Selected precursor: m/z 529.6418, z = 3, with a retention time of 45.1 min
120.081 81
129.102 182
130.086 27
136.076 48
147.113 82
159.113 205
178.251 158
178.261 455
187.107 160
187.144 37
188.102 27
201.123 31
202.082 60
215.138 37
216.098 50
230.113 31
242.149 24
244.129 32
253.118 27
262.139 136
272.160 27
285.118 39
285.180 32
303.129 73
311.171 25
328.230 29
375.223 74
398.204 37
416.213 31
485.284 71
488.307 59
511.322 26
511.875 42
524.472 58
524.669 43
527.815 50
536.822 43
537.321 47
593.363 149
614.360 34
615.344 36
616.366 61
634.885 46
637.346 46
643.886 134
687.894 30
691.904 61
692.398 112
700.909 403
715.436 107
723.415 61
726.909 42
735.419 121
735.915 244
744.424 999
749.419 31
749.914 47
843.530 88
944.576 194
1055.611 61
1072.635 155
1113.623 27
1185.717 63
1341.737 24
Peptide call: VSNTLQTKVQLLDK
Estimated probability: 0.99
Molecular formula: C69H123N19O23
Share of listed intensity explained: 74%
Backbone bonds with an ion: 13 of 13
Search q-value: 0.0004
Observed mass: 1585.904 Da
Stretches of unproven order: none
Assignments: 744.424: y13++, 700.909: y12++, 735.915: y13-NH3++, 159.113: a2, 944.576: y8, 129.102: y1-H2O, 187.107: b2, 1072.635: y9, 593.363: y10++, 262.139: y2, 643.886: y11++, 735.419: y13-H2O++, 692.398: y12-NH3++, 715.436: y6, 843.530: y7, 147.113: y1, 375.223: y3, 303.129: SNT internal, 1185.717: y10, 616.366: y5, 1055.611: y9-NH3, 691.904: y12-H2O++, 202.082: SN internal, 488.307: y4, 527.815: y9-H2O++, 216.098: NT internal, 537.321: y9++ M+1, 634.885: y11-H2O++, 536.822: y9++, 285.118: SNT-H2O internal, 215.138: TL internal, 187.144: TL-CO internal, 244.129: y2-H2O, 416.213: SNTL internal, 230.113: QT internal, 188.102: NT-CO internal, 130.086: y1-NH3, 242.149: LQ internal

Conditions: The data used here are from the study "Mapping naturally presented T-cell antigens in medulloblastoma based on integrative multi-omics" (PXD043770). Taxonomy: Homo sapiens. Conditions of this sample: material: brain tumor tissue; clinical group: medulloblastoma; extract: HLA class II immunoprecipitation (Tü39 and L243). Digestion enzyme: none used. MS2 spectra: HCD, acquired on Orbitrap Fusion Lumos.